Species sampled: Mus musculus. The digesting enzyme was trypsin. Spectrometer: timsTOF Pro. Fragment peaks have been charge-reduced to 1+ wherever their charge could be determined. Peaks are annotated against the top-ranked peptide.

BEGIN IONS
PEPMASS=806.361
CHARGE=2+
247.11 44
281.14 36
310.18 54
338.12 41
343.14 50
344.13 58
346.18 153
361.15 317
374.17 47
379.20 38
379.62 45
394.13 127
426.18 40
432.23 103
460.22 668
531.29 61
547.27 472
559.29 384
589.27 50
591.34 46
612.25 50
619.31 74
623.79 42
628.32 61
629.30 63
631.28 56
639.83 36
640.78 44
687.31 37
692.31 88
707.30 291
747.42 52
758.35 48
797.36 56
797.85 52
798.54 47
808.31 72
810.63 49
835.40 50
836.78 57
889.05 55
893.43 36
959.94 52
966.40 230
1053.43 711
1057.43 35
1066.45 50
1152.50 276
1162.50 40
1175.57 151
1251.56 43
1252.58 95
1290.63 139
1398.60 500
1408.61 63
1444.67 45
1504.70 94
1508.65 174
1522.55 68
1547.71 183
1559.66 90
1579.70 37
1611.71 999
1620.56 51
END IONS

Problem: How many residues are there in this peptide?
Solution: The peptide has 14 residues.

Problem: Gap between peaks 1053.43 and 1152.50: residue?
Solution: The interval measures 99.07 and matches valine (V), residue mass 99.07.

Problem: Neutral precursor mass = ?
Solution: Multiplying (m/z − 1.00728) by 2 gives a neutral mass of 1610.707 Da.

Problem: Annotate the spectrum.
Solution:
y(5)	547.27
y(6) +C[Carbamidomethyl]	707.30
y(8) +C[Carbamidomethyl]V	966.40
y(9) +S	1053.43
y(10) +V	1152.50
y(11) +V	1251.56
y(12) +M[Oxidation]	1398.60
b(3) +NVM[Oxidation]	361.15
b(4) +V	460.22
b(5) +V	559.29
b(10)	1162.50
b(3)-18	343.14
b(3)-17	344.13
b(6)-18	628.32
b(6)-17	629.30
a(4)	432.23
a(5)	531.29
prec-18^2	797.36
prec-17^2	797.85
prec	1611.71
internal-VM[Oxidation]V	346.18

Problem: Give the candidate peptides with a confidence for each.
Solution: NVM[Oxidation]VVSC[Carbamidomethyl]VC[Carbamidomethyl]PSSEK 99%

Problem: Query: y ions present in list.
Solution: y5, y6, y8, y9, y10, y11 and y12.